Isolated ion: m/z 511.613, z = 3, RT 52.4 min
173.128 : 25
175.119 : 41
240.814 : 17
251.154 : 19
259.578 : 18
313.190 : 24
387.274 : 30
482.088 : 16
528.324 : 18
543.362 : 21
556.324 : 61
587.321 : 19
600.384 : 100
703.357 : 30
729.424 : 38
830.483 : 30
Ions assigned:
  175.119 y1
  387.274 y3
  543.362 y5
  600.384 y6
  729.424 y7
  830.483 y8
  556.324 b5
  703.357 b6
  528.324 a5
  313.190 internal GGVV
Match: RLQSAM(ox)TEGGVVLR (prob. 99%)
Formula: C63H113N21O21S; Calculated monoisotopic mass: 1531.8141 Da; Backbone bonds with an ion: 7 of 13; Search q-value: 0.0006; Protein: Large ribosomal subunit protein uL18m (MRPL18, Q9H0U6); Taxon: Homo sapiens; Neutral mass: 1531.817 Da; Order taken from the database: R1-A5, G10-V11, V12-L13

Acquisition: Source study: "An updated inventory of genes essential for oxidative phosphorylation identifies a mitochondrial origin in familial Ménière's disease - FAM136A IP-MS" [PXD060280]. The sample was sourced from Homo sapiens. The protein sample was treated with trypsin for digestion. The fragmentation method was HCD, and the measurements were made on Orbitrap Exploris 480.